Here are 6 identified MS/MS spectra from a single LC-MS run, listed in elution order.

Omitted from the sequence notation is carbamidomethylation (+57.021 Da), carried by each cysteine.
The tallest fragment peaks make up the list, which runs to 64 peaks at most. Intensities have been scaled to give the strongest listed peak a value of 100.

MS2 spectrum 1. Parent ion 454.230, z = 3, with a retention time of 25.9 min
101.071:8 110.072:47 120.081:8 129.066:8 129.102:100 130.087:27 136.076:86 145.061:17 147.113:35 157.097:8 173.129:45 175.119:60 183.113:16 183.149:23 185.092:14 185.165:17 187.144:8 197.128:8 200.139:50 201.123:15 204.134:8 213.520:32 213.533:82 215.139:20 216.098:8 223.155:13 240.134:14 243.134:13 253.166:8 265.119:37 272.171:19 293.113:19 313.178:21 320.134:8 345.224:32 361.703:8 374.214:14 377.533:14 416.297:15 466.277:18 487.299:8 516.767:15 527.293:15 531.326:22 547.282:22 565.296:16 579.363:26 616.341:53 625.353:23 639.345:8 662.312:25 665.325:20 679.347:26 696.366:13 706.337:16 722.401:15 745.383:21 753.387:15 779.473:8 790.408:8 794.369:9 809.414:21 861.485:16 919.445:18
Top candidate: SGSPLEKDSDGLR
Estimated confidence: good, 90%
Could also be: none close
Backbone bonds with an ion: 9 of 12
Peaks accounted for:
101.071 8 unassigned
110.072 47 unassigned
120.081 8 unassigned
129.066 8 unassigned
129.102 100 unassigned
130.087 27 unassigned
136.076 86 unassigned
145.061 17 b2
147.113 35 unassigned
157.097 8 unassigned
173.129 45 unassigned
175.119 60 y1
183.113 16 unassigned
183.149 23 unassigned
185.092 14 unassigned
185.165 17 unassigned
187.144 8 unassigned
197.128 8 unassigned
200.139 50 unassigned
201.123 15 unassigned
204.134 8 unassigned
213.520 32 unassigned
213.533 82 unassigned
215.139 20 unassigned
216.098 8 unassigned
223.155 13 unassigned
240.134 14 unassigned
243.134 13 unassigned
253.166 8 unassigned
265.119 37 unassigned
272.171 19 unassigned
293.113 19 unassigned
313.178 21 unassigned
320.134 8 unassigned
345.224 32 y3
361.703 8 unassigned
374.214 14 unassigned
377.533 14 unassigned
416.297 15 unassigned
466.277 18 unassigned
487.299 8 unassigned
516.767 15 y9(2+)
527.293 15 unassigned
531.326 22 unassigned
547.282 22 y5
565.296 16 y10(2+)
579.363 26 unassigned
616.341 53 unassigned
625.353 23 unassigned
639.345 8 unassigned
662.312 25 y6
665.325 20 unassigned
679.347 26 unassigned
696.366 13 unassigned
706.337 16 unassigned
722.401 15 unassigned
745.383 21 unassigned
753.387 15 unassigned
779.473 8 unassigned
790.408 8 y7
794.369 9 unassigned
809.414 21 unassigned
861.485 16 unassigned
919.445 18 y8

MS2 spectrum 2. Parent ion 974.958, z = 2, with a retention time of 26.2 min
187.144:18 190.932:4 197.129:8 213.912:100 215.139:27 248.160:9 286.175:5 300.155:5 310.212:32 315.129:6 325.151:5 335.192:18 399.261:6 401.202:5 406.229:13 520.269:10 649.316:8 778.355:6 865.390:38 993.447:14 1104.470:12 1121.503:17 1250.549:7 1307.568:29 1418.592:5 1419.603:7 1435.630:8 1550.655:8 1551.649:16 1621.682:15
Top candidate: ITIADQGEQQSEENASTK
Estimated confidence: firm, 99%
Could also be: none close
Backbone bonds with an ion: 15 of 17
Peaks accounted for:
187.144 18 a2
190.932 4 unassigned
197.129 8 b2-H2O
213.912 100 unassigned
215.139 27 b2
248.160 9 y2
286.175 5 internal-TIA
300.155 5 internal-IAD
310.212 32 b3-H2O
315.129 6 internal-ADQ
325.151 5 unassigned
335.192 18 y3
399.261 6 b4
401.202 5 internal-TIAD
406.229 13 y4
520.269 10 y5
649.316 8 y6
778.355 6 y7
865.390 38 y8
993.447 14 y9
1104.470 12 y10-NH3
1121.503 17 y10
1250.549 7 y11
1307.568 29 y12
1418.592 5 y13-NH3
1419.603 7 y13-NH3 iso1
1435.630 8 y13
1550.655 8 y14
1551.649 16 unassigned
1621.682 15 y15

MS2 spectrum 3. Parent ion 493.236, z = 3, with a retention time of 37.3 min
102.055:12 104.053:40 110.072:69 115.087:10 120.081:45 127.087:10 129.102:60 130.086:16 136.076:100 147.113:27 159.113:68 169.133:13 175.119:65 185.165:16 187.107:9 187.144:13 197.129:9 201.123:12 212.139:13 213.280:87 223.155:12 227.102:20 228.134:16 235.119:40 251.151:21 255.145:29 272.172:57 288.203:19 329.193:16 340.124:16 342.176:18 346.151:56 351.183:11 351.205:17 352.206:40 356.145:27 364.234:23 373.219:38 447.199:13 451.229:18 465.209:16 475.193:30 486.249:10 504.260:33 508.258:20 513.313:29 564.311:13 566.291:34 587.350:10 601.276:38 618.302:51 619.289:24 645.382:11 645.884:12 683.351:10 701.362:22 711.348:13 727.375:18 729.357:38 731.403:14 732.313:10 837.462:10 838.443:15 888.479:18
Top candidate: LLHSDYMNMTPR
Estimated confidence: firm, 99%
Could also be: none close
Backbone bonds with an ion: 8 of 11
Peaks accounted for:
102.055 12 unassigned
104.053 40 imm. M
110.072 69 imm. H
115.087 10 unassigned
120.081 45 unassigned
127.087 10 unassigned
129.102 60 unassigned
130.086 16 unassigned
136.076 100 imm. Y
147.113 27 unassigned
159.113 68 unassigned
169.133 13 unassigned
175.119 65 y1
185.165 16 unassigned
187.107 9 unassigned
187.144 13 unassigned
197.129 9 unassigned
201.123 12 unassigned
212.139 13 unassigned
213.280 87 unassigned
223.155 12 unassigned
227.102 20 unassigned
228.134 16 unassigned
235.119 40 unassigned
251.151 21 unassigned
255.145 29 y2-NH3
272.172 57 y2
288.203 19 unassigned
329.193 16 unassigned
340.124 16 internal-HSD
342.176 18 unassigned
346.151 56 unassigned
351.183 11 unassigned
351.205 17 unassigned
352.206 40 unassigned
356.145 27 unassigned
364.234 23 b3
373.219 38 y3
447.199 13 unassigned
451.229 18 unassigned
465.209 16 unassigned
475.193 30 unassigned
486.249 10 y4-H2O
504.260 33 y4
508.258 20 unassigned
513.313 29 unassigned
564.311 13 unassigned
566.291 34 b5
587.350 10 unassigned
601.276 38 y5-NH3
618.302 51 y5
619.289 24 unassigned
645.382 11 unassigned
645.884 12 unassigned
683.351 10 unassigned
701.362 22 a6
711.348 13 b6-H2O
727.375 18 unassigned
729.357 38 b6
731.403 14 unassigned
732.313 10 y6-NH3
837.462 10 unassigned
838.443 15 unassigned
888.479 18 unassigned

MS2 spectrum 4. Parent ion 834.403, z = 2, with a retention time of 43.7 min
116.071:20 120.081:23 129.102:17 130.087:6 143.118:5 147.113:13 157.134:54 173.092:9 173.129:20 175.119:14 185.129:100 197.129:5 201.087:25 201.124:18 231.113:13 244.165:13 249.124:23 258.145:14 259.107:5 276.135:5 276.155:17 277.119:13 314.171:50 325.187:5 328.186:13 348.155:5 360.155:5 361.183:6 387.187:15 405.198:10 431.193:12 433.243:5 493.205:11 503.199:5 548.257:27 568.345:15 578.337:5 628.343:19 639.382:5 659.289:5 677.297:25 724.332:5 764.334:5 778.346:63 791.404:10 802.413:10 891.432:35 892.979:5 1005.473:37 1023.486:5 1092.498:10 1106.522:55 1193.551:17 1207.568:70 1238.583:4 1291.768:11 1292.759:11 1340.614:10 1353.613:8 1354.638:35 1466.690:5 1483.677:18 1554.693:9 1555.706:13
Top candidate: LAEFKSDEIDCRGK
Estimated confidence: good, 90%
Could also be: none close
Backbone bonds with an ion: 6 of 13
Peaks accounted for:
116.071 20 unassigned
120.081 23 imm. F
129.102 17 y1-H2O
130.087 6 y1-NH3
143.118 5 unassigned
147.113 13 y1
157.134 54 a2
173.092 9 unassigned
173.129 20 unassigned
175.119 14 unassigned
185.129 100 b2
197.129 5 unassigned
201.087 25 unassigned
201.124 18 unassigned
231.113 13 unassigned
244.165 13 unassigned
249.124 23 unassigned
258.145 14 unassigned
259.107 5 unassigned
276.135 5 unassigned
276.155 17 unassigned
277.119 13 unassigned
314.171 50 b3
325.187 5 unassigned
328.186 13 unassigned
348.155 5 internal-AEF
360.155 5 unassigned
361.183 6 unassigned
387.187 15 b7-H2O(2+)
405.198 10 unassigned
431.193 12 unassigned
433.243 5 unassigned
493.205 11 unassigned
503.199 5 unassigned
548.257 27 unassigned
568.345 15 unassigned
578.337 5 unassigned
628.343 19 unassigned
639.382 5 unassigned
659.289 5 unassigned
677.297 25 unassigned
724.332 5 b12-NH3(2+)
764.334 5 unassigned
778.346 63 unassigned
791.404 10 b7
802.413 10 unassigned
891.432 35 unassigned
892.979 5 unassigned
1005.473 37 unassigned
1023.486 5 unassigned
1092.498 10 unassigned
1106.522 55 unassigned
1193.551 17 unassigned
1207.568 70 y10
1238.583 4 unassigned
1291.768 11 unassigned
1292.759 11 unassigned
1340.614 10 unassigned
1353.613 8 unassigned
1354.638 35 y11
1466.690 5 unassigned
1483.677 18 y12
1554.693 9 y13
1555.706 13 y13 iso1

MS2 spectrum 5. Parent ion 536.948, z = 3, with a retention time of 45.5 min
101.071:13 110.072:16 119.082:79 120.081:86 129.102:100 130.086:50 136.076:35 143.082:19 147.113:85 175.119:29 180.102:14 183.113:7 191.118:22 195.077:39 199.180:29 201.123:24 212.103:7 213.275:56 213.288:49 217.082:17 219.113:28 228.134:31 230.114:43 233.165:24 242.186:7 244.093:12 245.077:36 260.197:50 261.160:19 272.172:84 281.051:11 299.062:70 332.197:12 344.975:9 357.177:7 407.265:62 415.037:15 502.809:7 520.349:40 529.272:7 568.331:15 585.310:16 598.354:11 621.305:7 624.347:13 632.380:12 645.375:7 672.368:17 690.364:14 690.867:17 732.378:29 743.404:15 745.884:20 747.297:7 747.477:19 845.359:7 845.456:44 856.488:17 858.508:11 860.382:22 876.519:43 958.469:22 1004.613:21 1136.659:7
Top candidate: TQDEMKENIIFLK
Estimated confidence: firm, 99%
Could also be: none close
Backbone bonds with an ion: 9 of 12
Peaks accounted for:
101.071 13 imm. Q
110.072 16 unassigned
119.082 79 unassigned
120.081 86 imm. F
129.102 100 y1-H2O
130.086 50 y1-NH3
136.076 35 unassigned
143.082 19 unassigned
147.113 85 y1
175.119 29 unassigned
180.102 14 unassigned
183.113 7 unassigned
191.118 22 unassigned
195.077 39 unassigned
199.180 29 unassigned
201.123 24 unassigned
212.103 7 b2-H2O
213.275 56 unassigned
213.288 49 unassigned
217.082 17 unassigned
219.113 28 unassigned
228.134 31 unassigned
230.114 43 b2
233.165 24 unassigned
242.186 7 y2-H2O
244.093 12 unassigned
245.077 36 unassigned
260.197 50 y2
261.160 19 unassigned
272.172 84 unassigned
281.051 11 unassigned
299.062 70 unassigned
332.197 12 unassigned
344.975 9 unassigned
357.177 7 internal-ENI
407.265 62 y3
415.037 15 unassigned
502.809 7 y8(2+)
520.349 40 y4
529.272 7 unassigned
568.331 15 y9(2+)
585.310 16 unassigned
598.354 11 unassigned
621.305 7 unassigned
624.347 13 unassigned
632.380 12 unassigned
645.375 7 unassigned
672.368 17 unassigned
690.364 14 y11(2+)
690.867 17 y11(2+) iso1
732.378 29 unassigned
743.404 15 unassigned
745.884 20 y12-NH3(2+)
747.297 7 unassigned
747.477 19 y6
845.359 7 unassigned
845.456 44 unassigned
856.488 17 unassigned
858.508 11 y7-H2O
860.382 22 unassigned
876.519 43 y7
958.469 22 unassigned
1004.613 21 y8
1136.659 7 unassigned

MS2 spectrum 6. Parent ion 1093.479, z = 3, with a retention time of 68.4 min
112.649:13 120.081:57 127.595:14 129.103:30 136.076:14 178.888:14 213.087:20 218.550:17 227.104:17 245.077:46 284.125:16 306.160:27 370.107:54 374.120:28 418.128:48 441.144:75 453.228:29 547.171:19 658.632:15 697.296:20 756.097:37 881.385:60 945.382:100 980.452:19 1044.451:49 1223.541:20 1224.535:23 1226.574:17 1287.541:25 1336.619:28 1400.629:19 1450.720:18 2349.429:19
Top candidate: (+42.01)-MEDEEGPEYGKPDFVLLDQVTM(+15.99)EDFMR
Estimated confidence: good, 90%
Could also be: none close
Backbone bonds with an ion: 9 of 26
Peaks accounted for:
112.649 13 unassigned
120.081 57 imm. F
127.595 14 unassigned
129.103 30 unassigned
136.076 14 imm. Y
178.888 14 unassigned
213.087 20 internal-PD
218.550 17 unassigned
227.104 17 internal-PE
245.077 46 internal-ED
284.125 16 internal-EGP
306.160 27 y2
370.107 54 unassigned
374.120 28 internal-EDE
418.128 48 b3
441.144 75 unassigned
453.228 29 y3
547.171 19 b4
658.632 15 unassigned
697.296 20 y5
756.097 37 unassigned
881.385 60 y7-CH4SO
945.382 100 y7
980.452 19 y8-CH4SO
1044.451 49 y8
1223.541 20 y10-CH4SO
1224.535 23 y10-CH4SO iso1
1226.574 17 unassigned
1287.541 25 y10
1336.619 28 y11-CH4SO
1400.629 19 y11
1450.720 18 unassigned
2349.429 19 unassigned

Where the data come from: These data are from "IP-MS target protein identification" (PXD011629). Monoclonal antibodies were used to immunoprecipitate their target proteins from cell culture extracts, maize or zebrafish tissue lysates. The specific bands, identified by comparison with a negative antibody control on SDS-PAGE and Western blot, were excised and analysed by LC-MS/MS to identify the antigen. Antibody cross-linked to CNBr-activated Sepharose 4B, pull-down from membrane or nuclear extracts; target band excised from Coomassie-stained SDS-PAGE, in-gel digested; LC-MS/MS on Q Exactive or LTQ Orbitrap Velos. Sample conditions: material: SDS-PAGE gel band of immunoprecipitate; treatment: immunoprecipitation with monoclonal antibody; extract: antibody pull-down, in-gel digest. For digestion, trypsin was used. Fragmentation used: HCD.